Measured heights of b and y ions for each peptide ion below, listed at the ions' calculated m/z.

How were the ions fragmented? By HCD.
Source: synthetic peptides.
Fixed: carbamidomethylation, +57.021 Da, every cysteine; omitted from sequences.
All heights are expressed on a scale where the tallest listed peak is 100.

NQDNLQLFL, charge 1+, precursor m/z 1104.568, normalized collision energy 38
243.109 , 100 <b2>
279.170 , 10 <y2>
358.136 , 73 <b3>
472.179 , 53 <b4>
585.263 , 61 <b5>
713.321 , 2 <b6>

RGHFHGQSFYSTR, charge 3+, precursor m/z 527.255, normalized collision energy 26
175.119 , 6 <y1>
318.162 , 69 <b5^2>
346.672 , 41 <b6^2>
351.189 , 14 <b3>
363.199 , 11 <y3>
410.702 , 100 <b7^2>
454.218 , 83 <b8^2>
498.257 , 49 <b4>
526.262 , 28 <y4>
541.754 , 35 <y9^2>
609.284 , 11 <b10^2>
615.289 , 13 <y10^2>
635.316 , 23 <b5>
673.330 , 22 <y5>
692.338 , 11 <b6>
760.362 , 57 <y6>
888.421 , 21 <y7>
945.442 , 68 <y8>

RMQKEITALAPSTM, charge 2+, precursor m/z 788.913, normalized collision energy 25
150.058 , 3 <y1>
251.106 , 11 <y2>
435.191 , 88 <y4>
506.228 , 18 <y5>
571.821 , 8 <b10^2>
620.348 , 6 <b11^2>
663.864 , 10 <b12^2>
714.387 , 10 <b13^2>
786.429 , 5 <b6>
958.514 , 7 <b8>
1071.598 , 22 <b9>
1142.635 , 100 <b10>

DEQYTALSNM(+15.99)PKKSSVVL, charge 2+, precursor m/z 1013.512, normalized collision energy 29
231.170 , 12 <y2>
245.077 , 33 <b2>
373.135 , 100 <b3>
536.199 , 38 <b4>
632.398 , 15 <y6>
637.246 , 26 <b5>
659.874 , 4 <y12^2>
695.392 , 8 <y13^2>
708.284 , 30 <b6>
745.916 , 13 <y14^2>
760.493 , 3 <y7>
805.380 , 5 <b14^2>
821.368 , 25 <b7>
827.448 , 13 <y15^2>
848.896 , 7 <b15^2>
857.545 , 33 <y8>
891.477 , 14 <y16^2>
898.430 , 18 <b16^2>
908.400 , 9 <b8>
947.964 , 24 <b17^2>
955.998 , 10 <y17^2>
1118.624 , 10 <y10>
1169.478 , 10 <b10>
1205.656 , 29 <y11>
1318.740 , 18 <y12>
1389.777 , 6 <y13>
1490.825 , 6 <y14>

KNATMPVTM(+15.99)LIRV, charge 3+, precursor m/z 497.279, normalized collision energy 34
118.086 , 51 <y1>
274.187 , 13 <y2>
322.165 , 7 <b6^2>
374.723 , 7 <y6^2>
387.271 , 25 <y3>
415.230 , 13 <b4>
472.784 , 10 <y8^2>
500.355 , 35 <y4>
546.270 , 100 <b5>
647.391 , 20 <y5>
742.392 , 15 <b7>
748.439 , 47 <y6>
944.560 , 4 <y8>

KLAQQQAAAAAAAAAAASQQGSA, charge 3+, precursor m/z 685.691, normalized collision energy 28
177.087 , 17 <y2>
234.108 , 9 <y3>
242.186 , 2 <b2>
313.223 , 2 <b3>
362.167 , 21 <y4>
384.722 , 5 <b7^2>
420.240 , 10 <b8^2>
441.282 , 4 <b4>
455.759 , 29 <b9^2>
490.226 , 7 <y5>
491.277 , 73 <b10^2>
526.796 , 100 <b11^2>
562.315 , 100 <b12^2>
577.258 , 12 <y6>
597.833 , 89 <b13^2>
633.352 , 67 <b14^2>
648.295 , 11 <y7>
668.870 , 45 <b15^2>
704.389 , 22 <b16^2>
719.332 , 11 <y8>
739.907 , 5 <b17^2>
768.436 , 4 <b7>
783.423 , 5 <b18^2>
790.369 , 11 <y9>
839.473 , 9 <b8>
861.406 , 7 <y10>
910.510 , 9 <b9>
911.482 , 7 <b20^2>
932.443 , 4 <y11>
939.993 , 7 <b21^2>
981.548 , 8 <b10>
983.509 , 3 <b22^2>
1052.585 , 6 <b11>
1123.622 , 4 <b12>
1194.659 , 3 <b13>